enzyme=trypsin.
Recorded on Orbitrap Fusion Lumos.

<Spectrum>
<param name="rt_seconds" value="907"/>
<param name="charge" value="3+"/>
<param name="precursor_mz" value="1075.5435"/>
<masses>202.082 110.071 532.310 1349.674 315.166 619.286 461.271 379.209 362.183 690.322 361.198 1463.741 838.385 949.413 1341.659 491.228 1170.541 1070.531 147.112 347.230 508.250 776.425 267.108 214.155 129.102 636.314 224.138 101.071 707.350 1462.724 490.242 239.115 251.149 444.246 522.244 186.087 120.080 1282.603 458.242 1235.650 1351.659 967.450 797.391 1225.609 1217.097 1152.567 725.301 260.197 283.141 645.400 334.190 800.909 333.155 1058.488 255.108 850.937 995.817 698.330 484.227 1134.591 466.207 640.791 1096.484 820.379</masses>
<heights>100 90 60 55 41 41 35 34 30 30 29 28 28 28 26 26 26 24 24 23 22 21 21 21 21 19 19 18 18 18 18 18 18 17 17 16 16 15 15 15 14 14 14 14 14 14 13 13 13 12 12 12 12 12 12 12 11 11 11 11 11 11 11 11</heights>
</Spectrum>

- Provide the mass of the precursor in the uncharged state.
  The expression (m/z − 1.00728) × 3 evaluates to 3223.609 Da.

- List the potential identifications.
  QLHEQAMQFGQLLTHLDTTQQMIANSLK (99%)

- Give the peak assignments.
  147.112 is y1 +K, 260.197 is y2 +L, 347.230 is y3 +S, 461.271 is y4 +N, 532.310 is y5 +A, 645.400 is y6 +I, 776.425 is y7 +M, 1349.674 is y12, 850.937 is y15++ +THL, 379.209 is b3 +QLH, 508.250 is b4 +E, 636.314 is b5 +Q, 707.350 is b6 +A, 838.385 is b7 +M, 1170.541 is b10 +QFG, 129.102 is y1-H2O, 444.246 is y4-NH3, 224.138 is b2-H2O, 361.198 is b3-H2O, 362.183 is b3-NH3, 490.242 is b4-H2O, 491.228 is b4-NH3, 619.286 is b5-NH3, 690.322 is b6-NH3, 820.379 is b7-H2O, 949.413 is b8-NH3, 1096.484 is b9-NH3, 640.791 is b11-H2O++, 1152.567 is b20-NH3++, 101.071 is a1, 214.155 is a2, 186.087 is int(GQ), 202.082 is int(NS), 239.115 is int(TH), 251.149 is int(LH), 267.108 is int(HE), 315.166 is int(NSL), 333.155 is int(QFG), 466.207 is int(HEQA), 110.071 is imm H, 120.080 is imm F

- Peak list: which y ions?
  y1, y2, y3, y4, y5, y6, y7, y12 and y15.

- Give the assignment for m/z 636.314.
  The peak at m/z 636.314 comes from b5, that is, the first 5 residues (QLHEQ), charge 1+.